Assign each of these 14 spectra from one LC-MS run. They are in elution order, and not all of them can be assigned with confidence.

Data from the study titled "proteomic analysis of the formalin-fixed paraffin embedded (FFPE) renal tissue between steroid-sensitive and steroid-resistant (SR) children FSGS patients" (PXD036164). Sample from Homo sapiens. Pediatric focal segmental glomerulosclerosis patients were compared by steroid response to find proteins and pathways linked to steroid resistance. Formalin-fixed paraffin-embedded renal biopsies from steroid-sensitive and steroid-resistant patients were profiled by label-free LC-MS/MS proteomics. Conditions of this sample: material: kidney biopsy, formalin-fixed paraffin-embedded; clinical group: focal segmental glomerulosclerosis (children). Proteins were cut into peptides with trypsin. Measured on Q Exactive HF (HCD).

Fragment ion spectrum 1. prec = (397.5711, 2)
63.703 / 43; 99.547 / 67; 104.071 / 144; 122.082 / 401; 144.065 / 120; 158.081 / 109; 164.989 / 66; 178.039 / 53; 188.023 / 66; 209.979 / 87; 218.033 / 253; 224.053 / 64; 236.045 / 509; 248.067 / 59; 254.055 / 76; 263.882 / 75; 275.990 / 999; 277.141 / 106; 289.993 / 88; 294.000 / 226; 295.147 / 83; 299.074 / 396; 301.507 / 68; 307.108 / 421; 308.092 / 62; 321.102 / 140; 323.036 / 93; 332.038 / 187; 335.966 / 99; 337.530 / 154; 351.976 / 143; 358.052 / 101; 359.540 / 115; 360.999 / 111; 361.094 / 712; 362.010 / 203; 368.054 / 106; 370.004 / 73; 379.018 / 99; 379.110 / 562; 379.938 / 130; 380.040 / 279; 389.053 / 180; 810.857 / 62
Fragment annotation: no assignments
Rank 1: no peptide assigned

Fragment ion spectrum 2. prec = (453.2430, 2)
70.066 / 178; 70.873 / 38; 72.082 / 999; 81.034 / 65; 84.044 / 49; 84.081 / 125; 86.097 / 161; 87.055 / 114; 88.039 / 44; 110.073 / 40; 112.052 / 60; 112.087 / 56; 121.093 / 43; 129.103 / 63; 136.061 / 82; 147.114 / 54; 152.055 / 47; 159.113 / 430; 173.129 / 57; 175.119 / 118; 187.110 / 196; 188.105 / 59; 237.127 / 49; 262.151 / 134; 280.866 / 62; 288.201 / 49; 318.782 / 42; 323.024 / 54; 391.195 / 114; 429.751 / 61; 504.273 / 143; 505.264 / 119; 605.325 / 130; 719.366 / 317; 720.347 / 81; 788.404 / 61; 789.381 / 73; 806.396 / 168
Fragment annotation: y1 +R at 175.119; y2 +S at 262.151; y3 +E at 391.195; y4 +L at 504.273; y5 +T at 605.325; y6 +N at 719.366; y7 +S at 806.396; b2 +VS at 187.110; y7-H2O at 788.404; y7-NH3 at 789.381; a2 at 159.113; imm V at 72.082; imm E-H2O at 84.044; imm L/I at 86.097; imm N at 87.055; imm R-NH3 at 112.087
Rank 1: VSNTLESR [secure]

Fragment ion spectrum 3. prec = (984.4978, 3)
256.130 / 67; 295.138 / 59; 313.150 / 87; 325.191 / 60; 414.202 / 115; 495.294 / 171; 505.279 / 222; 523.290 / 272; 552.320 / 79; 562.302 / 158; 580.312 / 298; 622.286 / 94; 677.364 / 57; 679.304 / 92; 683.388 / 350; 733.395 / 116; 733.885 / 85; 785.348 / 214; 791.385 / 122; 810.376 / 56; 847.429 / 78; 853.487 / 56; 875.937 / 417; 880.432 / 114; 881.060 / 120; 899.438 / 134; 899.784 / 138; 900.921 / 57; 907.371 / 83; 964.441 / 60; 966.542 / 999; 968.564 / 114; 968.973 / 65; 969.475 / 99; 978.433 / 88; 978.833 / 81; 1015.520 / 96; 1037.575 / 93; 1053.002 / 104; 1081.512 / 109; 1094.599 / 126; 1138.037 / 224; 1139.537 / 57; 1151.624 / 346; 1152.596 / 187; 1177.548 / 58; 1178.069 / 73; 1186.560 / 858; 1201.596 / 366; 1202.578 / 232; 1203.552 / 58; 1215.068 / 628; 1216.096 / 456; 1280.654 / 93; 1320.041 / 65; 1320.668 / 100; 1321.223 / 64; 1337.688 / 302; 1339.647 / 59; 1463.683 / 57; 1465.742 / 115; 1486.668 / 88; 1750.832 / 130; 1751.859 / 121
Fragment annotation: no assignments
Rank 1: no reliable match

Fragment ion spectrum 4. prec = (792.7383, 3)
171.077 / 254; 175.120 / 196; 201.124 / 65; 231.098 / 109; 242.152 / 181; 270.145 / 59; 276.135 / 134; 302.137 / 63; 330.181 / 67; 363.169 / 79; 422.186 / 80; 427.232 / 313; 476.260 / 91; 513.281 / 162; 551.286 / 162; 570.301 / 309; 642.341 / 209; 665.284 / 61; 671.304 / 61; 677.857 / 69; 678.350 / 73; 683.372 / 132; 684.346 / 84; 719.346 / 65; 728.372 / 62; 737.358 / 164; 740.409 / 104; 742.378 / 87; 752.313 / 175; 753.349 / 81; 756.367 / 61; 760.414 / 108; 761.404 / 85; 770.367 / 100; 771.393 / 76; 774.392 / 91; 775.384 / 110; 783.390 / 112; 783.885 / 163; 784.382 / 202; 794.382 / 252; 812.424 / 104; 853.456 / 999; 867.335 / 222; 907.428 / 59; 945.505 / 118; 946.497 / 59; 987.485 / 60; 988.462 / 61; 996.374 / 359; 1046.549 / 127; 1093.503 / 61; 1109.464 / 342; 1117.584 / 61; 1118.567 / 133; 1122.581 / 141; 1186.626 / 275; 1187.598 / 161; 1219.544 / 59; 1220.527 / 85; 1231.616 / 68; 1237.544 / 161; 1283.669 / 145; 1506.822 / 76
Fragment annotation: no assignments
Rank 1: no confident match

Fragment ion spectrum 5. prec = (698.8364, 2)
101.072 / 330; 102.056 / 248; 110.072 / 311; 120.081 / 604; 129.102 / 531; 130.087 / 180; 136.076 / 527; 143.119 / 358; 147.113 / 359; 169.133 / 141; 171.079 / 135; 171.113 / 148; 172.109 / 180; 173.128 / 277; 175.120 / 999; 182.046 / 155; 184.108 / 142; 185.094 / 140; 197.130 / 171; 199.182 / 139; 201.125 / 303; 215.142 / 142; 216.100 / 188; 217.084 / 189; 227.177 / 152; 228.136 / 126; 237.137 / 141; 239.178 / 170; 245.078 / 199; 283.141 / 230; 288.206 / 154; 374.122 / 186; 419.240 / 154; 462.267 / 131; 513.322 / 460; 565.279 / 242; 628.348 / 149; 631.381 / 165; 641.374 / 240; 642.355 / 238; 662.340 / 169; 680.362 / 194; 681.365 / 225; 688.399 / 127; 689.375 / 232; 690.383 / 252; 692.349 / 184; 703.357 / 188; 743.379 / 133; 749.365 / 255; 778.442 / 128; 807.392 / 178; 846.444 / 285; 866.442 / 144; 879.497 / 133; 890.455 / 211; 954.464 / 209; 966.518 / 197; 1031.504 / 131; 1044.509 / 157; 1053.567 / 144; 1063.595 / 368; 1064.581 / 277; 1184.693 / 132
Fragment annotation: no assignments
Rank 1: not identified

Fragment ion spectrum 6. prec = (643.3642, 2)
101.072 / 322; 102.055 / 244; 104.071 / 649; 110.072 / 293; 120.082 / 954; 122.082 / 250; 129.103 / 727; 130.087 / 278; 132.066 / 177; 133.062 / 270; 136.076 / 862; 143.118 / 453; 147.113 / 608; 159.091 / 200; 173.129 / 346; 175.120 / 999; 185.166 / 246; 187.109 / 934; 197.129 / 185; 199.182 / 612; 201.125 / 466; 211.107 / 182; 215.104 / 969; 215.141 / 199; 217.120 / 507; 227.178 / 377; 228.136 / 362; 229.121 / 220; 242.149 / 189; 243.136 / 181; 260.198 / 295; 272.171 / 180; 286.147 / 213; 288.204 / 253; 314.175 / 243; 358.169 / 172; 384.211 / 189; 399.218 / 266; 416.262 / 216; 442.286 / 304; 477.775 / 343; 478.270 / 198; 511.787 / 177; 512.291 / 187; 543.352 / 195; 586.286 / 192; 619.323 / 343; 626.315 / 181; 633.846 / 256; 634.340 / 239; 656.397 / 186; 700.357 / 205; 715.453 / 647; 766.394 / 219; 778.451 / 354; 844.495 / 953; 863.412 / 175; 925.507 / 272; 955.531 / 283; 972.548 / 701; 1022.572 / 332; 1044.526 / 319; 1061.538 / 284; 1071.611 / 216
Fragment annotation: no assignments
Rank 1: no confident match

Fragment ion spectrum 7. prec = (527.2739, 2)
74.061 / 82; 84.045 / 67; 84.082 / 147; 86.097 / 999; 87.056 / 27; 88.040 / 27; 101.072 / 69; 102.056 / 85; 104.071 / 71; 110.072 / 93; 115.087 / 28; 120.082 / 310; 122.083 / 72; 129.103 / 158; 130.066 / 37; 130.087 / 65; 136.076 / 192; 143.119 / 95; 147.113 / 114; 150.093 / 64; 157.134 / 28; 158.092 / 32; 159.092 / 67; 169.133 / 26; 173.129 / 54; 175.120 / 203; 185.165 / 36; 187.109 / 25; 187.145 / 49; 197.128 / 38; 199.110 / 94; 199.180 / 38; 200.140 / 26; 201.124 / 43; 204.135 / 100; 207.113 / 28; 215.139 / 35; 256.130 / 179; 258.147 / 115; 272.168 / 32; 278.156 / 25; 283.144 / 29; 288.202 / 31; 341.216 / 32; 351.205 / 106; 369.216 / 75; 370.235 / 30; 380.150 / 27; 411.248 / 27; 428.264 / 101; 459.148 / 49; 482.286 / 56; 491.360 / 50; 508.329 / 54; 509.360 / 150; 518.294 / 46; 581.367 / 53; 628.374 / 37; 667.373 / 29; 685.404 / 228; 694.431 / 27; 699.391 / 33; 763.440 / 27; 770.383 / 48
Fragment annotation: no assignments
Rank 1: no confident match

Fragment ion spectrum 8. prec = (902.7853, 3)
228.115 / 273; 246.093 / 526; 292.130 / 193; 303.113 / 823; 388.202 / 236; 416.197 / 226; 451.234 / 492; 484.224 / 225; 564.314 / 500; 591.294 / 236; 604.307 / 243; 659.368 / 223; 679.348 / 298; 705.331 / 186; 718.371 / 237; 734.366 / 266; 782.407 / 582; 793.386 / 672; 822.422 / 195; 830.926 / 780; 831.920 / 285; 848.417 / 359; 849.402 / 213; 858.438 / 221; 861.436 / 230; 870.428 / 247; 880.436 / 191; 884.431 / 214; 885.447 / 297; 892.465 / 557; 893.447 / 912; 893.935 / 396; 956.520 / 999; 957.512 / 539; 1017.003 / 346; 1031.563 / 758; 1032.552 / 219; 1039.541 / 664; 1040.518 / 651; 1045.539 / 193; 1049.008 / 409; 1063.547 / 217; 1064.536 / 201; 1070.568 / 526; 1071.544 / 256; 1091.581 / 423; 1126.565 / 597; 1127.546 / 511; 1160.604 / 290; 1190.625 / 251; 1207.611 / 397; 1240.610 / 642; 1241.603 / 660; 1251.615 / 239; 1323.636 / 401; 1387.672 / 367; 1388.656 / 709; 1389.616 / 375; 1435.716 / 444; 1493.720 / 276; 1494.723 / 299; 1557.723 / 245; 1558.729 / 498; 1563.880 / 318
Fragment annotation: no assignments
Rank 1: unassigned

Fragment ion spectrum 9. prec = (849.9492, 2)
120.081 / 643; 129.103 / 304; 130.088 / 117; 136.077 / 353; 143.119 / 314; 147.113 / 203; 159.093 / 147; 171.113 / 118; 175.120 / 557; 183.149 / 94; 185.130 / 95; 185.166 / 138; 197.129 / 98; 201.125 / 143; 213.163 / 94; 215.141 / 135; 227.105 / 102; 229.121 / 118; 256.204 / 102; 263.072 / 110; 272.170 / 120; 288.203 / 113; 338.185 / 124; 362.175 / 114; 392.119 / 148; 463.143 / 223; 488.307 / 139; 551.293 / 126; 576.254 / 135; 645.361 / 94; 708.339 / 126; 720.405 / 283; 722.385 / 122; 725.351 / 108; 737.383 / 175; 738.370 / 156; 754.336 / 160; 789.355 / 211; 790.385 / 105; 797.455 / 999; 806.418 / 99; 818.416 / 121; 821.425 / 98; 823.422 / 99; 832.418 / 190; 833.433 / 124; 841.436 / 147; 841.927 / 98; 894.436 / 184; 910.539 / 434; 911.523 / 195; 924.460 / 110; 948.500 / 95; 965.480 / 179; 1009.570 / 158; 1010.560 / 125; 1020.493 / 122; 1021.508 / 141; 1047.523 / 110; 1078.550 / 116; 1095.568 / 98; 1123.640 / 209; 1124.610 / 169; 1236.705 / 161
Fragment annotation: y1 +R at 175.120; y7 at 797.455; y8 +L at 910.539; y10 +NV at 1123.640; b2 +DM(+15.99) at 263.072; b3 +E at 392.119; b4 +A at 463.143; b7 +LNV at 789.355; b7-CH4SO at 725.351; parent-NH3++ at 841.436
Rank 1: DM(+15.99)EALNVLPPDVLTR [favoured]

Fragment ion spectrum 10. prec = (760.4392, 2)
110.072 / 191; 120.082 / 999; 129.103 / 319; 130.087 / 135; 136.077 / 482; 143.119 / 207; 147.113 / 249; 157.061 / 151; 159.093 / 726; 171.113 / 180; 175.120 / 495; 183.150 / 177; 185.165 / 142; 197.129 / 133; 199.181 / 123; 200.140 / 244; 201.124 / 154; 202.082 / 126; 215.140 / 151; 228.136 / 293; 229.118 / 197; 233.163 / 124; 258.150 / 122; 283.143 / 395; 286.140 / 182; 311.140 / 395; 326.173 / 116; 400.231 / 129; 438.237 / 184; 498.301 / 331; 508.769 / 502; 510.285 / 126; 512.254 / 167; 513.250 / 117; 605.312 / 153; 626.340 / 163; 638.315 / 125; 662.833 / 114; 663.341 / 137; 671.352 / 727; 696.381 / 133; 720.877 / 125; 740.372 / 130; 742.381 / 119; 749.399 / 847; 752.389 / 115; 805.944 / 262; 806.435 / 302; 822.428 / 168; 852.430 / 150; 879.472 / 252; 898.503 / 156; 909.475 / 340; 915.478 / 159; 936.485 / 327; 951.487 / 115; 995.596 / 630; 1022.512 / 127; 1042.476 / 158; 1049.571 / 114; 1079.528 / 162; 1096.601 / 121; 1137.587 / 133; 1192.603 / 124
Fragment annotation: no assignments
Rank 1: not identified

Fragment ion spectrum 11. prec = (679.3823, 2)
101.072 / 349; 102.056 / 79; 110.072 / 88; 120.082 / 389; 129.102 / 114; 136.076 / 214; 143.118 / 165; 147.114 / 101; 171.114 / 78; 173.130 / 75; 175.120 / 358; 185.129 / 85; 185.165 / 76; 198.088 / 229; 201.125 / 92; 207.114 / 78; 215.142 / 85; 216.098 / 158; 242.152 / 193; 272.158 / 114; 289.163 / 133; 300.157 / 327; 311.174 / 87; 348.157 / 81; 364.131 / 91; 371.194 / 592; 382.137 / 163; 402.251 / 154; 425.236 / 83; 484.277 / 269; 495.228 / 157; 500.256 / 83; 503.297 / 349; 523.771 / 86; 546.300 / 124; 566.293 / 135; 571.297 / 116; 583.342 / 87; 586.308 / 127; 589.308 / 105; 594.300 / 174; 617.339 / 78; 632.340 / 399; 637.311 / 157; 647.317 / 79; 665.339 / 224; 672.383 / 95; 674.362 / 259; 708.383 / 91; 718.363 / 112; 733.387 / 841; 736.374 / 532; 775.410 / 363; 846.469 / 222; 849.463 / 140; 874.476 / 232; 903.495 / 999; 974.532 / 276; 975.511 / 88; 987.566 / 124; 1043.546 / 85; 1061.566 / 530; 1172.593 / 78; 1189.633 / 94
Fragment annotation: no assignments
Rank 1: not identified
Several fragments fit a peptide of similar m/z: FSM(+15.99)LVAAIQSAGLTETLNR, 3+, precursor 680.03. Ions: y1 at 175.120; y2 at 289.163; b4 at 495.228; y4 at 503.297; b5 at 594.300; y5 at 632.340; y6 at 733.387; b7 at 736.374; y7 at 846.469; y8 at 903.495; y9 at 974.532; y10 at 1061.566

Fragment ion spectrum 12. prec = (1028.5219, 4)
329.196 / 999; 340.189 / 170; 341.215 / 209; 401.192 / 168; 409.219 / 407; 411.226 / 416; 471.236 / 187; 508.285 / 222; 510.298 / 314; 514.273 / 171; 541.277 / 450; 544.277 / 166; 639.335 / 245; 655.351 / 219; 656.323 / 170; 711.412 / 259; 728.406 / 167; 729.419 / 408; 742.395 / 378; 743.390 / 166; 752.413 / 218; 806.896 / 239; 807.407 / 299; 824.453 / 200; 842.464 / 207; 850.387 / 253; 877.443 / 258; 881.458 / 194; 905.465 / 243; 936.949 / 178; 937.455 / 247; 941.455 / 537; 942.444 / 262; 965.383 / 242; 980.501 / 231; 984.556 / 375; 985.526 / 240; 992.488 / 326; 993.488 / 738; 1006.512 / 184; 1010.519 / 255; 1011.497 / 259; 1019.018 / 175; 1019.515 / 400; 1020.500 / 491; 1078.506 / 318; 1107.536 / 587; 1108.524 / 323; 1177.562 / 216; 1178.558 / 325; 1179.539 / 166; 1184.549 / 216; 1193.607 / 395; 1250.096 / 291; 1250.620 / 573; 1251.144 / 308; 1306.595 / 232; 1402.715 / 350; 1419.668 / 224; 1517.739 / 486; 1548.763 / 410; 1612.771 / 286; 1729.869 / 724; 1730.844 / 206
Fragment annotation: y8 at 941.455; y8++ at 471.236; y10 +DQ at 1184.549; y14 at 1612.771; y14++ at 806.896; b18++ at 936.949; b19++ +I at 993.488; b23++ at 1193.607; b18++ M+1 at 937.455
Rank 1: AFITHGGANGIYEAIYHGIPM(+15.99)VGIPLFADQPDNIAHM(+15.99)K [uncertain]

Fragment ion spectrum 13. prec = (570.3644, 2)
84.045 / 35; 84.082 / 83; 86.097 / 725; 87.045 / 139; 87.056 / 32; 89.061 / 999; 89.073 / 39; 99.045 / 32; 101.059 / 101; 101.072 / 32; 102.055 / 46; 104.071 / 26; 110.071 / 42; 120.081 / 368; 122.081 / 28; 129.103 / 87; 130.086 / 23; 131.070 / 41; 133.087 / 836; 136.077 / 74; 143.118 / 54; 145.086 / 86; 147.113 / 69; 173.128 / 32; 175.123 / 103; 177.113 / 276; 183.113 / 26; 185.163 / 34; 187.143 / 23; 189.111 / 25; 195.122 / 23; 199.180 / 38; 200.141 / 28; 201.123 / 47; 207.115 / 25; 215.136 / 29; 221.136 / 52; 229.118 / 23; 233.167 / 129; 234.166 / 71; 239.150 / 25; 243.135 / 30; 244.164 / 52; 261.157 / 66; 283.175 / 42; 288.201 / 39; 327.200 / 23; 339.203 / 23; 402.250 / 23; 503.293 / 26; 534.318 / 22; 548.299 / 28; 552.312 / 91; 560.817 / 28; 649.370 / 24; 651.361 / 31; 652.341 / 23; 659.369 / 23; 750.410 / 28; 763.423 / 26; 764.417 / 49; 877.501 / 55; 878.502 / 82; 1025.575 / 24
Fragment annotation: no assignments
Rank 1: no peptide assigned

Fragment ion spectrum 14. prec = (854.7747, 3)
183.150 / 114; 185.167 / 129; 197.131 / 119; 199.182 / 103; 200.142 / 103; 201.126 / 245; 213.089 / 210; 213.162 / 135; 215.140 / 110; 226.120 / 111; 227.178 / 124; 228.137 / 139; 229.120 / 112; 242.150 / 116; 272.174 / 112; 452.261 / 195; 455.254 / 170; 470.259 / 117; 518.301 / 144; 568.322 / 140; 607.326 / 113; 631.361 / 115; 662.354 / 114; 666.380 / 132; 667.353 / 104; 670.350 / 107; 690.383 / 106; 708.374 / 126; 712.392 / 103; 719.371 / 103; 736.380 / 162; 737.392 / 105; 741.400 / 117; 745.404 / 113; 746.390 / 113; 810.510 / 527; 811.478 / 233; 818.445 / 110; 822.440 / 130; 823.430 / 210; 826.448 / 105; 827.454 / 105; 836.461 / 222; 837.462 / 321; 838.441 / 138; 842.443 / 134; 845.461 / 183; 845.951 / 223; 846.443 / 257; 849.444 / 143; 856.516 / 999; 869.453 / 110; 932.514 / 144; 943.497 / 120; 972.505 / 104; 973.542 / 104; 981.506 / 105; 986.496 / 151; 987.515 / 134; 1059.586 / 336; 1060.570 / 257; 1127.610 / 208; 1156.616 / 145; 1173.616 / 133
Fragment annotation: no assignments
Rank 1: none found